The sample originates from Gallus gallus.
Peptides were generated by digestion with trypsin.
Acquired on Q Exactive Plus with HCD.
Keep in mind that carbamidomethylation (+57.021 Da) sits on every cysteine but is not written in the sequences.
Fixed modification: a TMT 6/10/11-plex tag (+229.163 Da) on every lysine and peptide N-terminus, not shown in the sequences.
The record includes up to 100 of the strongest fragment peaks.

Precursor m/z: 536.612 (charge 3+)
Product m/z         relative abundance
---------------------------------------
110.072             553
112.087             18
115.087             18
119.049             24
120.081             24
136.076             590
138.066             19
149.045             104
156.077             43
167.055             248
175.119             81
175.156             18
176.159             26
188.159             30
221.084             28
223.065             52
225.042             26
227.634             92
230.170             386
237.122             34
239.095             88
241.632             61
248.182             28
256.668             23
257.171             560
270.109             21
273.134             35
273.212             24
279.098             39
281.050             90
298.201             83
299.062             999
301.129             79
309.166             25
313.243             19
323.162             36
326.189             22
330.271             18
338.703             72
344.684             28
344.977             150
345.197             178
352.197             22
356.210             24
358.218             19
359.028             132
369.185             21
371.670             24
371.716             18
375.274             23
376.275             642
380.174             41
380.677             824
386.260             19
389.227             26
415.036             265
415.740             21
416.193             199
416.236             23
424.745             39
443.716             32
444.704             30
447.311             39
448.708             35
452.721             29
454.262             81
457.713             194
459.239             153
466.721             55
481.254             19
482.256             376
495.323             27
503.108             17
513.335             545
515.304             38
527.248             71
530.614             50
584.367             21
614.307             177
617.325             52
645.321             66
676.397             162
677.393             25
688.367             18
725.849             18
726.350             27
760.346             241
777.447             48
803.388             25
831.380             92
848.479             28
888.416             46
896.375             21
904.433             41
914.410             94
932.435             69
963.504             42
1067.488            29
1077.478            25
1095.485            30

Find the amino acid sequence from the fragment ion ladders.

With m/z 536.612 and charge 3+, the precursor has a neutral mass of 1606.814 Da.

The y ladder begins at 19.018 (water plus a proton) and is read from the C-terminus:
y1 376.275: +357.257 = K(+229.16)
y2 513.335: +137.060 = H
y3 676.397: +163.062 = Y
y4 777.447: +101.050 = T
y5 848.479: +71.032 = A
y6 963.504: +115.025 = D
From: last y ion; to: whole peptide (MH+); difference: 644.32 = a gap, left open

b series, read from the N-terminus, beginning at a proton (1.007):
b1 345.197: +344.190 = D with the terminal +229.16
b2 482.256: +137.059 = H
b3 645.321: +163.065 = Y
b4 760.346: +115.025 = D
b5 831.380: +71.034 = A
b6 932.435: +101.055 = T
b7 1095.485: +163.050 = Y
What is left from the last b ion to MH+ less water: 494.33 = a gap that fits H + K(+229.16) (order open)

For the matched peptide, DHYDATYHK, the calculated mass is 1606.815 Da.

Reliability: 0.99
Matched peaks:
110.072,imm. H
136.076,imm. Y
230.170,intact tag
241.632,b2(2+)
257.171,y2(2+)
273.134,int. HY-CO
279.098,int. YD
301.129,int. HY
323.162,b3(2+)
338.703,y3(2+)
345.197,b1
371.670,b4-H2O(2+)
376.275,y1
380.677,b4(2+)
389.227,y4(2+)
415.740,y5-H2O(2+)
416.193,b5(2+)
416.236,y5-NH3(2+)
424.745,y5(2+)
454.262,a2
457.713,b6-H2O(2+)
466.721,b6(2+)
482.256,b2
495.323,y2-H2O
513.335,y2
530.614,precursor-H2O(3+)
617.325,a3
645.321,b3
676.397,y3
760.346,b4
777.447,y4
803.388,a5
831.380,b5
848.479,y5
904.433,a6
914.410,b6-H2O
932.435,b6
963.504,y6
1077.478,b7-H2O
1095.485,b7